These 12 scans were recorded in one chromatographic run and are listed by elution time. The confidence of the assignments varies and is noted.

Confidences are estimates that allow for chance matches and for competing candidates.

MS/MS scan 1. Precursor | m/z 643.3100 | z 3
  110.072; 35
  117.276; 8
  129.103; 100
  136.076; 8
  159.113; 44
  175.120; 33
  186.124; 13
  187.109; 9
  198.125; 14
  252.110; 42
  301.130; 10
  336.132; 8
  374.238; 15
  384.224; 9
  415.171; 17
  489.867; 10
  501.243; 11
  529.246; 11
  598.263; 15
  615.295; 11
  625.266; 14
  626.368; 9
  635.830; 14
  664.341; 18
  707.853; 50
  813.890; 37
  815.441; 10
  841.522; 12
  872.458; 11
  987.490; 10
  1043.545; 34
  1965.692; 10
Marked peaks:
175.120 → y1
815.441 → y6
872.458 → y7
664.341 → y12(2+)
707.853 → y13(2+)
813.890 → y15(2+)
187.109 → b2
529.246 → y4-NH3
159.113 → a2
Assignment: SVDPDSPAEASGLRAQD[Carbamidomethyl]R (unlikely, 20%); SVDPDSPAE[Carbamidomethyl]ASGLRAQDR (unlikely, 15%)

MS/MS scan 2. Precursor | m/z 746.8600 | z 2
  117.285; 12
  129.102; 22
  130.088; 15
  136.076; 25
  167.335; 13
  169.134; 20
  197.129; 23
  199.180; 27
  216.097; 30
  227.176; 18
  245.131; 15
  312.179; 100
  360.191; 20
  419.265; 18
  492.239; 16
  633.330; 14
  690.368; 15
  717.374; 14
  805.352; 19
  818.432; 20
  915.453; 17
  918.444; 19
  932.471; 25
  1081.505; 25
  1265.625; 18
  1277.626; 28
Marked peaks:
312.179 → y2
805.352 → y6
918.444 → y7
1081.505 → y8
1277.626 → y10
216.097 → b2
169.134 → internal PV-CO
197.129 → internal PV
360.191 → internal PVY
136.076 → imm Y
Assignment: SQPVYIQYSN[Deamidated]HR (likely, 80%)

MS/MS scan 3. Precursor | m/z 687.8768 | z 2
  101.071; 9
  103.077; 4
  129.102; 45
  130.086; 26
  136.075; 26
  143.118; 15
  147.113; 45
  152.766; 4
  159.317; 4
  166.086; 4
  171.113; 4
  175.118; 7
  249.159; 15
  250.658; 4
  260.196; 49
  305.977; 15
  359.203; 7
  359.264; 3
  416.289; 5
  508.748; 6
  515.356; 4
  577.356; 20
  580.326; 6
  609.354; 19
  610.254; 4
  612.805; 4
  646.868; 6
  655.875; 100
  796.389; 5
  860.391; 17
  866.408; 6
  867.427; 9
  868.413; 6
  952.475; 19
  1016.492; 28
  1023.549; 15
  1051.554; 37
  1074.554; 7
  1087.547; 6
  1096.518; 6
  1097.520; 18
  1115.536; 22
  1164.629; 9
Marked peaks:
147.113 → y1
260.196 → y2
359.264 → y3
416.289 → y4
515.356 → y5
609.354 → y11(2+)
860.391 → b7
1016.492 → b9
508.748 → b9(2+)
1115.536 → b10
129.102 → y1-H2O
130.086 → y1-NH3
577.356 → y11-CH4SO(2+)
796.389 → b7-CH4SO
1051.554 → b10-CH4SO
1164.629 → b11-CH4SO
655.875 → precursor-CH4SO(2+)
101.071 → imm Q
Assignment: [Acetyl]-DM[Oxidation]RQTVAVGVIK (probable, 85%)
PTMs: acetylation on the N-terminus and oxidation on M2; Calculated monoisotopic mass: 1373.7337 Da; Precursor mass error: +3.9 ppm; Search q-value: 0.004

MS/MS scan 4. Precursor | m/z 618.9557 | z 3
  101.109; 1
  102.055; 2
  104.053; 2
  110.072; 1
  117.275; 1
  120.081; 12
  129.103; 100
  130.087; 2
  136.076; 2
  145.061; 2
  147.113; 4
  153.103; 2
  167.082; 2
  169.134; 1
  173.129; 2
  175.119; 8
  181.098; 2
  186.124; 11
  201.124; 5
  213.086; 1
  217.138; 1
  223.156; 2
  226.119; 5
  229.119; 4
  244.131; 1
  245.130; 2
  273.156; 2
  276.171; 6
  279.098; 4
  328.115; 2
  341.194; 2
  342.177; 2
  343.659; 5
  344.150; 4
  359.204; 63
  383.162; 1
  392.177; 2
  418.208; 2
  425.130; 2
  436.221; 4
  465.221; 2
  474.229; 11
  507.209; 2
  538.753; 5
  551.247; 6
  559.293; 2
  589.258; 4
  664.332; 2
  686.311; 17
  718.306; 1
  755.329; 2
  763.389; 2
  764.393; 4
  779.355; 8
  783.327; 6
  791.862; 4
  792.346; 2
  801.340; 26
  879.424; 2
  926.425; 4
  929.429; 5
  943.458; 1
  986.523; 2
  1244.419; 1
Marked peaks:
175.119 → y1
359.204 → y3
474.229 → y4
589.258 → y5
686.311 → y6
343.659 → y6(2+)
801.340 → y7
929.429 → y8
465.221 → y8(2+)
538.753 → y9(2+)
791.862 → y13(2+)
145.061 → b2
273.156 → b3
436.221 → b4
551.247 → b5
664.332 → b6
779.355 → b7
926.425 → b8
341.194 → y3-H2O
342.177 → y3-NH3
783.327 → y7-H2O
418.208 → b4-H2O
186.124 → internal GK
201.124 → internal DL-CO
213.086 → internal S[Formyl]P
226.119 → internal KS[Formyl]-H2O
229.119 → internal DL
244.131 → internal KS[Formyl]
276.171 → internal FK
279.098 → internal YD
328.115 → internal S[Formyl]PD
507.209 → internal YDLD
120.081 → imm F
136.076 → imm Y
Assignment: SGKYDLDFKS[Formyl]PDDPSR (probable, 90%)
PTMs: formylation on S10; Calculated monoisotopic mass: 1853.8432 Da; Precursor mass error: +1.1 ppm; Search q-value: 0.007

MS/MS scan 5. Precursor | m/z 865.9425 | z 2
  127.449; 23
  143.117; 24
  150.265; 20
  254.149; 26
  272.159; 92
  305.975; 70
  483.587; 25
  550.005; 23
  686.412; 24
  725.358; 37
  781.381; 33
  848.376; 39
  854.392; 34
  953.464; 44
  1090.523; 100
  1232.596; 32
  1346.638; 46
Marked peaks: no assignments
Assignment: no confident match

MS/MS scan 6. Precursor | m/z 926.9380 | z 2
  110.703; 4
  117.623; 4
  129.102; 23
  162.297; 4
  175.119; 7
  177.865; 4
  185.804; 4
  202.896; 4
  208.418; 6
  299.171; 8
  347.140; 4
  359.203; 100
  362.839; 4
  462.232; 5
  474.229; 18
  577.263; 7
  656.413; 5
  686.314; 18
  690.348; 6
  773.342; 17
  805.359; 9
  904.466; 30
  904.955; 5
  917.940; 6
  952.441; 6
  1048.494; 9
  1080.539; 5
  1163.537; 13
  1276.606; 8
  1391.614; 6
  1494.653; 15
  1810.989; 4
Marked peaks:
175.119 → y1
359.203 → y3
474.229 → y4
686.314 → y6
773.342 → y7
1048.494 → y9
1163.537 → y10
1276.606 → y11
299.171 → b3
462.232 → b4
577.263 → b5
690.348 → b6
805.359 → b7
952.441 → b8
1080.539 → b9
1494.653 → b13
917.940 → precursor-H2O(2+)
Assignment: [Delta:H(2)C(2)]-SGKYDLDFKSPDDPSR (probable, 85%)
PTMs: an acetaldehyde adduct on the N-terminus; Calculated monoisotopic mass: 1851.8639 Da; Precursor mass error: -1.3 ppm; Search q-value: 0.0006

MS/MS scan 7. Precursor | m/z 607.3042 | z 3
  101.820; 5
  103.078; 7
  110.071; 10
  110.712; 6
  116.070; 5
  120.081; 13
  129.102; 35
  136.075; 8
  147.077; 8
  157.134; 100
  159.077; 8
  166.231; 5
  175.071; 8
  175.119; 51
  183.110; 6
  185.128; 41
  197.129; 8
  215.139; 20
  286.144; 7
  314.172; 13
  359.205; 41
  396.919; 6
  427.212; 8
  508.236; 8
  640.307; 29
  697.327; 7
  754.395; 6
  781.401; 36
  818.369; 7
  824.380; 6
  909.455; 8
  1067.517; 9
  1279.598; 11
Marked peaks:
175.119 → y1
781.401 → y5
909.455 → y6
1067.517 → y8
1279.598 → y10
640.307 → y10(2+)
697.327 → y11(2+)
185.128 → b2
314.172 → b3
157.134 → a2
159.077 → internal SA
136.075 → imm Y
Assignment: AIEINPDSAQPYKW[Dioxidation]R (probable, 85%)
PTMs: dioxidation on W14; Calculated monoisotopic mass: 1818.8901 Da; Precursor mass error: +0.4 ppm; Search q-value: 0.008

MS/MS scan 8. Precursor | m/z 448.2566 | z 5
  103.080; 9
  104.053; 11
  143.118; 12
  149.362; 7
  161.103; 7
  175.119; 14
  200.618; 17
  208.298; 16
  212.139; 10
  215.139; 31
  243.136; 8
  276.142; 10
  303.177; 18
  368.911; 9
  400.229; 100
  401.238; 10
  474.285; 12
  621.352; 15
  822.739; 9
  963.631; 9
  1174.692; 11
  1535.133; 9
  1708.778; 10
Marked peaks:
175.119 → y1
303.177 → y3
400.229 → y4
200.618 → y4(2+)
104.053 → imm M
Assignment: M[Oxidation]AAAAASLRGVVLGPRGAGLPGAR at M+2 (possible, 60%)

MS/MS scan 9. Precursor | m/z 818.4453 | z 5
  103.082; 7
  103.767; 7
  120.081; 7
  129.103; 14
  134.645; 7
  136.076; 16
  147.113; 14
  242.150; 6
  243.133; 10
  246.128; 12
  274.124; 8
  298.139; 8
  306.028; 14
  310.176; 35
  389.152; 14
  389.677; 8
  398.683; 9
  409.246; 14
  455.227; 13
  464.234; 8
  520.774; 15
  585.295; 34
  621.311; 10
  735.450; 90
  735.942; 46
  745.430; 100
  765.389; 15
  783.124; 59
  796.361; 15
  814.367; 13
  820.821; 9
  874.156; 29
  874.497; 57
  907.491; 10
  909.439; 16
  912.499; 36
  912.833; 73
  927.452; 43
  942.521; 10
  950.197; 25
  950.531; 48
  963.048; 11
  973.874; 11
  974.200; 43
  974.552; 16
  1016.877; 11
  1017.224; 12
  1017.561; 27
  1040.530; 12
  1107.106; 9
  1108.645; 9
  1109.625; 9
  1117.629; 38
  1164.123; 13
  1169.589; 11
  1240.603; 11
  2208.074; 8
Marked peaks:
147.113 → y1
310.176 → y2
409.246 → y3
735.450 → y12(2+)
1117.629 → y19(2+)
745.430 → y19(3+)
783.124 → y20(3+)
820.821 → y21(3+)
874.156 → y22(3+)
912.499 → y23(3+)
950.197 → y24(3+)
973.874 → y25(3+)
1016.877 → y26(3+)
814.367 → b9
927.452 → b10
464.234 → b10(2+)
1040.530 → b11
520.774 → b11(2+)
1169.589 → b12
585.295 → b12(2+)
1240.603 → b13
129.103 → y1-H2O
1108.645 → y19-H2O(2+)
796.361 → b9-H2O
398.683 → b9-H2O(2+)
909.439 → b10-H2O
455.227 → b10-H2O(2+)
242.150 → internal LQ
243.133 → internal LE
246.128 → internal C[Carbamidomethyl]I-CO
274.124 → internal C[Carbamidomethyl]I
389.152 → internal LDC[Carbamidomethyl]
136.076 → imm Y
874.497 → y22(3+) 13C
912.833 → y23(3+) 13C
950.531 → y24(3+) 13C
Assignment: KD[Dehydrated]GNASGTTLLEALDC[Carbamidomethyl]ILPPTRPTDKPLRLPLQDVYK (unlikely, 15%); KDGNASGT[Dehydrated]TLLEALDC[Carbamidomethyl]ILPPTRPTDKPLRLPLQDVYK (unlikely, 10%); KDGNASGTT[Dehydrated]LLEALDC[Carbamidomethyl]ILPPTRPTDKPLRLPLQDVYK (unlikely, 10%); KDGNAS[Dehydrated]GTTLLEALDC[Carbamidomethyl]ILPPTRPTDKPLRLPLQDVYK (unlikely, 10%)

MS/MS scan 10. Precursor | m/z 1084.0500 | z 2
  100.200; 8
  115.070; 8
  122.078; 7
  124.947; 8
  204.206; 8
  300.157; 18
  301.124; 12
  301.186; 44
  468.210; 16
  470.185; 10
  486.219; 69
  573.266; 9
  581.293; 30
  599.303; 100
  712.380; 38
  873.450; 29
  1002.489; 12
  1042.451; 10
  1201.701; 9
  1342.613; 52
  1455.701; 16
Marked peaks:
301.186 → y3
873.450 → y9
1002.489 → y10
1342.613 → y13
1455.701 → y14
300.157 → b3
486.219 → b5
599.303 → b6
712.380 → b7
468.210 → b5-H2O
581.293 → b6-H2O
470.185 → internal PENE
573.266 → internal PGSSIM
Assignment: [Acetyl]-SGLGELILPENEPGSSIMPGK (unlikely, 35%)

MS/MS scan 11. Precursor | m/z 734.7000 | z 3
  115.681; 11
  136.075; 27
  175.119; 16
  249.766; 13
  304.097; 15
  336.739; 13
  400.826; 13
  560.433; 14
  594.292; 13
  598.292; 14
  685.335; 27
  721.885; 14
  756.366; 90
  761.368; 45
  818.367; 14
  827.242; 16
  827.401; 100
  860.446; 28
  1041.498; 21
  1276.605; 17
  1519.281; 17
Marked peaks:
175.119 → y1
598.292 → y4
685.335 → y5
756.366 → y6
827.401 → y7
1041.498 → y9
761.368 → b7
860.446 → b8
1276.605 → b12
304.097 → internal GMD
136.075 → imm Y
Assignment: [Delta:H(2)C(2)]-AGYTDKVVIGMDVAASEFFR (unlikely, 35%)

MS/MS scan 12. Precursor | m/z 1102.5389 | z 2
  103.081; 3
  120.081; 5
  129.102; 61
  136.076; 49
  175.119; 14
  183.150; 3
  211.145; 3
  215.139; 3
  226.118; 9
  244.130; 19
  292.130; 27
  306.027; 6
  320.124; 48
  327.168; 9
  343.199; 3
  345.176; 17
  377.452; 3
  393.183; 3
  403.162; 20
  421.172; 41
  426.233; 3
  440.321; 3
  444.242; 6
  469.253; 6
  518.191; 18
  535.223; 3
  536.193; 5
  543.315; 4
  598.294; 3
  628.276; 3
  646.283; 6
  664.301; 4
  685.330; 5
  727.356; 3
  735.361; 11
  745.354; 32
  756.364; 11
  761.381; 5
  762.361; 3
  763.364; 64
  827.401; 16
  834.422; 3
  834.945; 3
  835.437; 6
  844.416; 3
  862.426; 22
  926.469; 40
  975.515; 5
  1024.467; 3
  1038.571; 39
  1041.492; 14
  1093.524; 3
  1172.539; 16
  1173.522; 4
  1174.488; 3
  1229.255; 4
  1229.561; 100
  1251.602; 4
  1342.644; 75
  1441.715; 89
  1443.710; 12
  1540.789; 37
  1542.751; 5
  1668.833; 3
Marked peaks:
175.119 → y1
469.253 → y3
598.294 → y4
685.330 → y5
756.364 → y6
827.401 → y7
926.469 → y8
1041.492 → y9
1172.539 → y10
1229.561 → y11
1342.644 → y12
1441.715 → y13
1540.789 → y14
834.945 → y15(2+)
320.124 → b3
421.172 → b4
536.193 → b5
664.301 → b6
763.364 → b7
862.426 → b8
975.515 → b9
1024.467 → y9-NH3
403.162 → b4-H2O
518.191 → b5-H2O
646.283 → b6-H2O
745.354 → b7-H2O
844.416 → b8-H2O
292.130 → a3
735.361 → a7
1093.524 → precursor-H2O(2+)
244.130 → internal DK
327.168 → internal TDK-H2O
343.199 → internal DKV
345.176 → internal TDK
440.321 → internal KVVI
444.242 → internal TDKV
120.081 → imm F
136.076 → imm Y
Assignment: [Formyl]-AGYTDKVVIGMDVAASEFFR (probable, 90%)
PTMs: formylation on the N-terminus; Calculated monoisotopic mass: 2203.0620 Da; Precursor mass error: +0.6 ppm; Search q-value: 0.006

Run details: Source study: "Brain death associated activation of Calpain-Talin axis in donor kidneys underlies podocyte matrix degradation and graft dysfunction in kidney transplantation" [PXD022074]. The sample is from Homo sapiens. Recorded for this sample: run type: fraction series; material: kidney cortex biopsy, pooled; fraction: gel slice 14. Enzyme used for proteolysis: trypsin. Run on Q Exactive HF.